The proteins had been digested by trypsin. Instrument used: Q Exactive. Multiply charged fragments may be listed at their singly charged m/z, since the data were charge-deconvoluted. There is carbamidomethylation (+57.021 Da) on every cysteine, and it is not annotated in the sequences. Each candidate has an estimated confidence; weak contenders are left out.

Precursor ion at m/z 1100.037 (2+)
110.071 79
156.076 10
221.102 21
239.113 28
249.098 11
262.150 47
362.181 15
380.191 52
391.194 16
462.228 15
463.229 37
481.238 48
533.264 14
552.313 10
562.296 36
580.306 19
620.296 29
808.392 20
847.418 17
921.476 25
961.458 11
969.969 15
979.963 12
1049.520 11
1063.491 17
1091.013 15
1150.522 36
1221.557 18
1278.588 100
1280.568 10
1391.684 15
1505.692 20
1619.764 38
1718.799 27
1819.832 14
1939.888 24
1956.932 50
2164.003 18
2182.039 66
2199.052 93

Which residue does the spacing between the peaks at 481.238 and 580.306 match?
Subtraction gives 99.068, which matches the residue mass of valine (V) (99.068).

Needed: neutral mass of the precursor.
Result 2198.059 Da; calc: (m/z − 1.00728) × 2.

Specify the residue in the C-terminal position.
R, arginine.

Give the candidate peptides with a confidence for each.
LEHTVNNLGASSENLSAAESR (99%)

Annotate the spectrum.
imm H at 110.07, internal HT-H2O at 221.10, internal HT at 239.11, y2 at 262.15, b3-H2O at 362.18, b3 at 380.19, y3 at 391.19, y4 at 462.23, b4-H2O at 463.23, b4 at 481.24, y5 at 533.26, a5 at 552.31, b5-H2O at 562.30, b5 at 580.31, y6 at 620.30, b7 at 808.39, y8 at 847.42, b8 at 921.48, b9-NH3 at 961.46, y19-H2O^2 at 969.97, b10 at 1049.52, y10 at 1063.49, prec-H2O^2 at 1091.01, y11 at 1150.52, y12 at 1221.56, y13 at 1278.59, y14 at 1391.68, y15 at 1505.69, y16 at 1619.76, y17 at 1718.80, y19-NH3 at 1939.89, y19 at 1956.93, prec at 2199.05

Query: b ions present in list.
b3, b4, b5, b7, b8 and b10.

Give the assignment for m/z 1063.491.
The ion at m/z 1063.491 is y10, corresponding to the last 10 residues (SENLSAAESR), charge 1+.

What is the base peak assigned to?
The peak at m/z 1278.588 belongs to y13, i.e. the last 13 residues (GASSENLSAAESR), charge 1+.